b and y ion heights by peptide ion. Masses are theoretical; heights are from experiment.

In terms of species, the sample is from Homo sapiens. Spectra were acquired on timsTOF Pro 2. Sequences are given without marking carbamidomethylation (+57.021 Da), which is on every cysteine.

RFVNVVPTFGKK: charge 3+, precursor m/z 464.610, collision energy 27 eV
{875.535, 20} (y8)
{776.466, 28} (y7)
{715.425, 36} (b6)
{677.398, 65} (y6)
{618.361, 13} (y11++)
{616.357, 100} (b5)
{580.345, 25} (y5)
{517.288, 50} (b4)
{479.298, 32} (y4)
{403.245, 25} (b3)
{332.229, 25} (y3)
{308.682, 17} (b5++)
{304.177, 17} (b2)

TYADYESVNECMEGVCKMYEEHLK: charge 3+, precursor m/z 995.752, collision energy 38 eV
{1420.071, 37} (b23++)
{1361.069, 18} (y22++)
{1325.550, 61} (y21++)
{1268.037, 95} (y20++)
{1186.505, 72} (y19++)
{1121.984, 98} (y18++)
{1078.468, 81} (y17++)
{1028.933, 75} (y16++)
{526.298, 19} (y4)
{451.182, 100} (b4)
{265.118, 47} (b2)

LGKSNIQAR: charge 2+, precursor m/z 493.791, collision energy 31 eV
{873.490, 18} (y8)
{816.469, 5} (y7)
{812.462, 5} (b8)
{688.374, 100} (y6)
{613.367, 6} (b6)
{601.342, 28} (y5)
{500.283, 8} (b5)
{487.299, 9} (y4)
{386.240, 3} (b4)
{374.215, 16} (y3)
{299.208, 5} (b3)
{246.156, 8} (y2)